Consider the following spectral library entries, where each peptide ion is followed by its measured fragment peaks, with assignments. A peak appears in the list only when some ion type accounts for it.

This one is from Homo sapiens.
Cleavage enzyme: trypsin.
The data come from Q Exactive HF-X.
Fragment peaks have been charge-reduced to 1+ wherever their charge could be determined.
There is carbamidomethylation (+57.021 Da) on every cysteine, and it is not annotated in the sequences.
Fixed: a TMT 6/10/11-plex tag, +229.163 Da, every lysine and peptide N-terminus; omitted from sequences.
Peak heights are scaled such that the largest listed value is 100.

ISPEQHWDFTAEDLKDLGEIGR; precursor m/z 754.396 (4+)
101.071  10 = immonium Q; 102.055  3 = immonium E; 110.071  100 = immonium H; 120.081  8 = immonium F; 158.092  4 = y1-NH3; 159.092  26 = immonium W
175.119  16 = y1; 215.114  3 = y2-NH3; 227.103  4 = internal-PE; 229.118  4 = internal-DL; 230.170  38 = cleaved tag; 232.140  5 = y2
296.150  7 = internal-HW-CO; 302.113  5 = internal-WD; 315.259  9 = a1; 324.145  6 = internal-HW; 343.254  21 = b1; 345.224  15 = y3
355.161  3 = internal-PEQ; 430.286  28 = b2; 439.172  4 = internal-HWD; 499.344  7 = a3; 531.288  7 = y5; 586.376  4 = internal-DLK
628.387  11 = a4; 644.372  35 = y6; 656.382  46 = b4; 672.887  5 = y10++; 756.446  16 = a5; 759.395  5 = y7
784.441  74 = b5; 893.503  15 = a6; 904.469  5 = b6-NH3; 921.499  34 = b6; 1079.584  3 = a7; 1107.577  5 = b7
1116.648  7 = y8; 1205.580  5 = b8-NH3; 1222.606  26 = b8; 1229.742  38 = y9; 1369.668  4 = b9; 1452.711  4 = b10-H2O
1473.814  7 = y11; 1544.848  17 = y12; 1645.897  21 = y13; 1774.942  4 = y14-H2O; 1792.964  38 = y14; 1889.972  6 = y15-H2O
1907.990  47 = y15; 2077.054  3 = y16-NH3; 2094.070  38 = y16; 2231.110  7 = y17; 3014.544  14 = precursor
Match probability: 99%

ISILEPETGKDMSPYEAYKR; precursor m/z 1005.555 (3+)
175.119  4 = y1; 230.170  14 = cleaved tag; 315.259  5 = a1; 343.254  7 = b1; 430.287  7 = b2; 515.377  2 = a3
543.371  6 = b3; 656.456  7 = b4; 757.505  2 = a5; 766.479  4 = y4; 785.499  12 = b5; 857.457  2 = internal-PETGKD
1011.594  1 = b7; 1155.638  6 = y7; 1242.670  3 = y8; 1373.709  11 = y9; 1526.922  1 = b10; 1641.949  8 = b11
1772.991  1 = b12; 1832.025  1 = a13; 1860.020  2 = b13; 1903.019  2 = y12; 2004.064  5 = y13; 2213.136  4 = y15-NH3
2230.160  22 = y15; 2341.184  2 = y16-H2O; 2359.201  4 = y16; 2472.284  6 = y17; 2585.365  3 = y18; 2654.388  2 = y19-H2O
2672.402  10 = y19; 3014.651  100 = precursor
Match probability: 99%

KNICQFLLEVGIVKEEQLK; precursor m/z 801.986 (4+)
101.071  14 = immonium Q; 102.055  11 = immonium E; 120.081  43 = immonium F; 133.043  7 = immonium C(cam); 201.123  10 = internal-EV-CO; 215.139  5 = internal-LE-CO
229.118  11 = internal-EV; 230.170  87 = cleaved tag; 243.134  7 = internal-LE; 351.238  7 = b2++; 376.276  68 = y1; 489.360  22 = y2
534.345  5 = y10+++; 617.419  5 = y3; 746.463  9 = y4; 786.559  19 = a3; 814.556  9 = b3; 875.502  11 = y5
974.587  30 = b4; 1074.650  28 = a5; 1102.644  94 = b5; 1221.718  32 = b15-NH3++; 1232.760  9 = y6; 1249.713  100 = b6
1331.833  19 = y7; 1334.802  11 = a7; 1362.798  83 = b7; 1444.915  11 = y8; 1475.882  41 = b8; 1501.937  48 = y9
1601.004  32 = y10; 1703.991  7 = b10; 1730.048  34 = y11; 1761.020  10 = b11; 1843.131  46 = y12; 1956.213  19 = y13
Match probability: 99%

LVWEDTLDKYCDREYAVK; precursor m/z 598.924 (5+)
102.055  28 = immonium E; 133.043  4 = immonium C(cam); 136.076  60 = immonium Y; 159.092  70 = immonium W; 189.087  5 = internal-DT-CO; 199.071  5 = internal-DT-H2O
217.082  5 = internal-DT; 230.170  53 = cleaved tag; 315.259  15 = a1; 343.254  54 = b1; 376.275  51 = y1; 414.328  12 = a2
442.323  96 = b2; 473.293  9 = internal-DK; 475.344  13 = y2; 546.382  11 = y3; 628.404  42 = b3; 709.446  8 = y4
757.445  15 = b4; 796.392  7 = internal-DKYC; 820.484  5 = y5-H2O; 838.488  5 = y5; 872.473  20 = b5; 955.510  6 = b6-H2O
973.522  5 = b6; 994.589  25 = y6; 1109.617  7 = y7; 1269.649  16 = y8; 1432.711  18 = y9; 1789.969  61 = y10
1887.969  4 = y11-NH3; 1904.995  93 = y11; 2018.081  72 = y12; 2101.122  3 = y13-H2O; 2119.129  76 = y13; 2216.142  25 = y14-H2O
2234.155  100 = y14; 2345.187  31 = y15-H2O; 2363.198  32 = y15
Match probability: 99%